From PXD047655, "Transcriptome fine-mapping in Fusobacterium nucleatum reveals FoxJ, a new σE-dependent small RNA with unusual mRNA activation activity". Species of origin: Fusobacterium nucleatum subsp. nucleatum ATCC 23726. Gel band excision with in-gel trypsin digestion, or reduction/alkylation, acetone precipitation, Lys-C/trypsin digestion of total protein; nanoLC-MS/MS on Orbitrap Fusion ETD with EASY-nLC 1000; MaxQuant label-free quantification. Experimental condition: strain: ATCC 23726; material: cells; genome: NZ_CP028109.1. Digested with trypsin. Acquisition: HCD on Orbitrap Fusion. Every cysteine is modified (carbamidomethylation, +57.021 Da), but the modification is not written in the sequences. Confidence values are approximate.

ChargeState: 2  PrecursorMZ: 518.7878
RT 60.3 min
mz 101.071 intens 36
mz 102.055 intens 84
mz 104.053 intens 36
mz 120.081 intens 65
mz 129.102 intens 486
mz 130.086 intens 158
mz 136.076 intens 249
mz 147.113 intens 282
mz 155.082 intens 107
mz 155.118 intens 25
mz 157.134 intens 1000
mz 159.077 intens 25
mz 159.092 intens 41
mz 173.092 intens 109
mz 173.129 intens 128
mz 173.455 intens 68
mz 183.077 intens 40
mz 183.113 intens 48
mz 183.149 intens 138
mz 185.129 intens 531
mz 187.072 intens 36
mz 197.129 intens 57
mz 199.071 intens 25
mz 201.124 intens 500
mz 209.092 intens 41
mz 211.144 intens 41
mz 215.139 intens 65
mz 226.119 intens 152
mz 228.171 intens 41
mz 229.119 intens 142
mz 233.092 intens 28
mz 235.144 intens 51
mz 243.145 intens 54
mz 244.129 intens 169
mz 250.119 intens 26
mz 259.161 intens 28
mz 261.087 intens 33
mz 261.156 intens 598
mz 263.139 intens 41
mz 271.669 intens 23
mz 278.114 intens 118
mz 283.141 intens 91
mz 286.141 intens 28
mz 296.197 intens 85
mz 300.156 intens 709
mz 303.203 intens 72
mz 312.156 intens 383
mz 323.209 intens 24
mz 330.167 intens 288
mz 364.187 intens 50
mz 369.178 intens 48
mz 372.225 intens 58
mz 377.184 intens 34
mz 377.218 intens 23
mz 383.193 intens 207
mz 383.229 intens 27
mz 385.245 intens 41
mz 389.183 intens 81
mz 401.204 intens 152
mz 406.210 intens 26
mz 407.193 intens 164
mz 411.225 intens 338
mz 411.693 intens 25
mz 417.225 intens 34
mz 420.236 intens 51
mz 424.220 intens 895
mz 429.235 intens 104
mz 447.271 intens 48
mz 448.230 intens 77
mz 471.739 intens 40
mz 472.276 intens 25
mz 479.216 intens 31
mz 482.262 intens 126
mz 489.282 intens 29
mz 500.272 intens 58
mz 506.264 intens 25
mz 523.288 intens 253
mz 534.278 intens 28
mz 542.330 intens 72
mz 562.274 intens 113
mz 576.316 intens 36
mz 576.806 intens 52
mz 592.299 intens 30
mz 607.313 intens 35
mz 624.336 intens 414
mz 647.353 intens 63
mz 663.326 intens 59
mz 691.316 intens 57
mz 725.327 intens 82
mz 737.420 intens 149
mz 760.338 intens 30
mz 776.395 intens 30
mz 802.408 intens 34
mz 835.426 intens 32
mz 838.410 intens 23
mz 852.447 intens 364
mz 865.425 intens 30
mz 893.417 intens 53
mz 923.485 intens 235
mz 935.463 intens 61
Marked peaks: 147.113 (y1) | 261.156 (y2) | 424.220 (y3) | 523.288 (y4) | 624.336 (y5) | 737.420 (y6) | 852.447 (y7) | 923.485 (y8) | 185.129 (b2) | 300.156 (b3) | 129.102 (y1-H2O) | 130.086 (y1-NH3) | 243.145 (y2-H2O) | 244.129 (y2-NH3) | 406.210 (y3-H2O) | 407.193 (y3-NH3) | 506.264 (y4-NH3) | 607.313 (y5-NH3) | 835.426 (y7-NH3) | 157.134 (a2) | 159.077 (AD-CO internal) | 173.129 (TV-CO internal) | 183.113 (TV-H2O internal) | 187.072 (AD internal) | 197.129 (IT-H2O internal) | 201.124 (TV internal) | 215.139 (IT internal) | 229.119 (DI internal) | 235.144 (VY-CO internal) | 250.119 (YN-CO internal) | 263.139 (VY internal) | 278.114 (YN internal) | 312.156 (DIT-H2O internal) | 330.167 (DIT internal) | 364.187 (TVY internal) | 377.184 (VYN internal) | 401.204 (ADIT internal) | 429.235 (DITV internal) | 136.076 (imm Y)
Peptide call: LADITVYNK
How sure: 0.99
Modifications: none
Precursor error: +1.0 ppm
Share of listed intensity explained: 71%
Protein: Uncharacterized protein (HMPREF0397_1121, D5RD36)
Organism: Fusobacterium nucleatum
Order not fixed by the main ion series: none
Likely interfering peptide: RGSFNESEASWGVK, charge 3, m/z 518.58; its peaks: 303.203 (y3) | 448.230 (b4) | 489.282 (y4) | 562.274 (b5) | 576.316 (y5) | 647.353 (y6) | 691.316 (b6) | 776.395 (y7)